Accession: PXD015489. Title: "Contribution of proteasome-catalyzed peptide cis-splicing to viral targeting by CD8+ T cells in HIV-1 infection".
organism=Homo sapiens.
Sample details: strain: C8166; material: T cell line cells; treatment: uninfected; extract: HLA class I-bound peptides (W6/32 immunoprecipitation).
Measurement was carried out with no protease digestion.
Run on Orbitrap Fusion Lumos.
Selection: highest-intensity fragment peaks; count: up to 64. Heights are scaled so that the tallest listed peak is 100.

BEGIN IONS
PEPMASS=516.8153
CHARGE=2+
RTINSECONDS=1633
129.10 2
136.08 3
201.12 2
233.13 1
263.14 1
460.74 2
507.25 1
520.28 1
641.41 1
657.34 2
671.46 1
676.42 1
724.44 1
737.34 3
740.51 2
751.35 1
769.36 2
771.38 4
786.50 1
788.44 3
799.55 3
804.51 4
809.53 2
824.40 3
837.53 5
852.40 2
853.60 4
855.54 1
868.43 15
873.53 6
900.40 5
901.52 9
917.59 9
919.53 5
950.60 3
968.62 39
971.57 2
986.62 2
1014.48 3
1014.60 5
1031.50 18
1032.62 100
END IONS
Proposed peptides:
1. DLKRKM(ox)IL, 0.90
Mods: oxidation on M6 | Formula: C45H85N13O12S | Calculated mass: 1031.6161 Da | Backbone bonds with an ion: 6 of 7 | Protein's organism: Homo sapiens
Interpreted peaks:
ion	m/z
y5	676.42
y6	804.51
y7	917.59
b5	641.41
b6	788.44
b7	901.52
y6-64	740.51
y7-64	853.60
b6-64	724.44
b7-64	837.53
a2	201.12
a7	873.53
p	1032.62